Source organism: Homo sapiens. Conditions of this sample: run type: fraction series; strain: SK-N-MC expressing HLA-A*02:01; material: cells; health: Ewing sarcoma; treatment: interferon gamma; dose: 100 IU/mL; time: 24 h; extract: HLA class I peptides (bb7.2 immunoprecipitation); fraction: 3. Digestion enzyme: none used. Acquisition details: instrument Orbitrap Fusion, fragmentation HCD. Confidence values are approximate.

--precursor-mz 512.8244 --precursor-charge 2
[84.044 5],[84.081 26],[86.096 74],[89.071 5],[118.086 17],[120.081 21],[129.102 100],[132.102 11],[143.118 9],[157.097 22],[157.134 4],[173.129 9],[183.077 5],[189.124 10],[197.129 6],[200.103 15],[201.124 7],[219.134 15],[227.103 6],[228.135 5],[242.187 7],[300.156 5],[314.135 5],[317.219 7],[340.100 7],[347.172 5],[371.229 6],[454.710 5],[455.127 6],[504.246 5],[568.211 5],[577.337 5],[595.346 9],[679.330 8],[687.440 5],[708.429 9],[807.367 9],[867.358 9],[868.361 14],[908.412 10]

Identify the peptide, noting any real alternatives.
[-17.0265]-QLLKELKGL
Probability: 99%

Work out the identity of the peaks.
84.044 (a1) | 84.081 (immonium K-NH3) | 86.096 (immonium L/I) | 132.102 (y1) | 189.124 (y2) | 197.129 (a2) | 317.219 (y3) | 371.229 (LKE internal) | 577.337 (b5-H2O) | 595.346 (b5) | 687.440 (y6) | 708.429 (b6)
Further peaks fit a co-eluting peptide: AQFPESFTV, charge 2, m/z 513.25; its peaks: 118.086 (y1) | 200.103 (b2) | 219.134 (y2) | 347.172 (b3) | 679.330 (y6) | 807.367 (b7) | 908.412 (b8)